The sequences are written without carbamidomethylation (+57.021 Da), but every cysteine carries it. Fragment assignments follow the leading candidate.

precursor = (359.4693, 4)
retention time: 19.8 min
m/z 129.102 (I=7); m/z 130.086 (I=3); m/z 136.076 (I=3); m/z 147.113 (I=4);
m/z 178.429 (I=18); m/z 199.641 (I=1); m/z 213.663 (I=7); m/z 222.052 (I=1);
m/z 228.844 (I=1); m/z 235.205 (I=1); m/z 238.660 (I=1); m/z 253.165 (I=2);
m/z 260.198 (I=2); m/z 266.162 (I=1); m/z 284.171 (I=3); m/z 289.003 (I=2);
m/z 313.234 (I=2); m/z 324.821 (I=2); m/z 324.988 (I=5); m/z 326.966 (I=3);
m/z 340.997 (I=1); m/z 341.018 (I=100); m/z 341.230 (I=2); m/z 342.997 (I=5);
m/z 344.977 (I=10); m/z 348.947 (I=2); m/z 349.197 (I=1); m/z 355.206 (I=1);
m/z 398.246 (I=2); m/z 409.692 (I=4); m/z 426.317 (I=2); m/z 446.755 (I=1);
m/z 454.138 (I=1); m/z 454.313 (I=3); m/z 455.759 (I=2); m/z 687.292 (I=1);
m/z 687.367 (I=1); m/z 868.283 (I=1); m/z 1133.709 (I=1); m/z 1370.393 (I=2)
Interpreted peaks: 147.113 y1+ +K | 284.171 y2+ +H | 398.246 y7++ | 455.759 y8++ +D | 341.230 b3+ +LRA | 454.313 b4+ +L | 129.102 y1-H2O+ | 130.086 y1-NH3+ | 266.162 y2-H2O+ | 446.755 y8-H2O++ | 253.165 b2-NH3+ | 313.234 a3+ | 426.317 a4+
Top candidate: LRALADGVQKVHK
Match probability: 90%
Modified residues: none
Elemental formula: C63H111N21O17
Calculated mass: 1433.8467 Da
Precursor mass error: +1.0 ppm
Matched intensity: 16%
Bonds covered: 6 of 12
Protein's organism: Homo sapiens
Neutral mass: 1433.848 Da
Order not fixed by the main ion series: L1-A3, G7-V11

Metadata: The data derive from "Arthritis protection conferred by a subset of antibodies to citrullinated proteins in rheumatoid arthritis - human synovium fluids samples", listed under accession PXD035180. The analysed material came from Homo sapiens. Proteins were proteolysed with trypsin. Instrument: Orbitrap Fusion Lumos (fragmentation by HCD).